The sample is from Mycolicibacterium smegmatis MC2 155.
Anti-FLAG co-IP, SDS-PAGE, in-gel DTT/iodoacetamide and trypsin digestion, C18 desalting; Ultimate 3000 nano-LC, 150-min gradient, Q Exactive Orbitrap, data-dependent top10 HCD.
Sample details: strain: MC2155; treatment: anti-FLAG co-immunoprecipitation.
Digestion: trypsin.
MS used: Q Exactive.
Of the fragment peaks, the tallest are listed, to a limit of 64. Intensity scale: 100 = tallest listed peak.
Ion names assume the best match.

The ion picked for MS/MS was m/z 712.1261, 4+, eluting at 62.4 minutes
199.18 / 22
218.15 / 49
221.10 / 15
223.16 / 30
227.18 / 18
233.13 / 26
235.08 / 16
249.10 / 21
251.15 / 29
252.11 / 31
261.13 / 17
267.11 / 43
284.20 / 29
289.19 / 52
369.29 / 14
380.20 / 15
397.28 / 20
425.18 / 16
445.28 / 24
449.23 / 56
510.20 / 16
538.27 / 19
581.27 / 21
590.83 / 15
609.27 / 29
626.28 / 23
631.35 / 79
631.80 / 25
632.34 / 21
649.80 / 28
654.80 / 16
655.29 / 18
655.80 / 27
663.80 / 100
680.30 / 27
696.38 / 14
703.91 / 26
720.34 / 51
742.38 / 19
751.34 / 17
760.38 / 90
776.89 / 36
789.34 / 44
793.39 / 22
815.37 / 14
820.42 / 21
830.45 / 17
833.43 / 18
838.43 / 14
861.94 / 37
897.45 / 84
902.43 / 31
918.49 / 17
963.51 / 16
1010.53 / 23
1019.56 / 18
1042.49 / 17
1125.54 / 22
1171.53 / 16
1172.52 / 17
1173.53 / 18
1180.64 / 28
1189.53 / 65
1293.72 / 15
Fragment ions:
y2	218.15
y3	289.19
y5	445.28
y7	631.35
y8	760.38
y9	897.45
y9^2	449.23
y10	1010.53
y12	1180.64
y12^2	590.83
y13	1293.72
y14^2	703.91
b2	261.13
b5	626.28
b6	789.34
b7	902.43
b11^2	663.80
b12^2	720.34
b13^2	776.89
b14^2	833.43
b15^2	861.94
b16^2	918.49
y8-H2O	742.38
b7-CH4SO	838.43
b9-H2O	1042.49
b10-CH4SO	1125.54
b10-H2O	1171.53
b10-NH3	1172.52
b11-H2O^2	654.80
b11-NH3^2	655.29
a2	233.13
internal IL-CO	199.18
internal HI-CO	223.16
internal IL	227.18
internal EH-H2O	249.10
internal HI	251.15
internal NH	252.11
internal EH	267.11
internal LLG	284.20
internal EHI	380.20
internal ILLG	397.28
internal GTEH	425.18
Assignment: M(ox)LNHNYIGTEHILLGLIHEGEGVAAK (0.98)
Modified residues: oxidation on M1
Error: +5.6 ppm
Explained intensity: 74%
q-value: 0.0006
Source protein: ATP-dependent Clp protease ATP-binding subunit ClpC1 (clpC1, A0R574)
Organism: Mycolicibacterium smegmatis
Residues the ladder does not order: M1-L2, N3-N5, G8-H11, G20-E21, G22-V23, A25-K26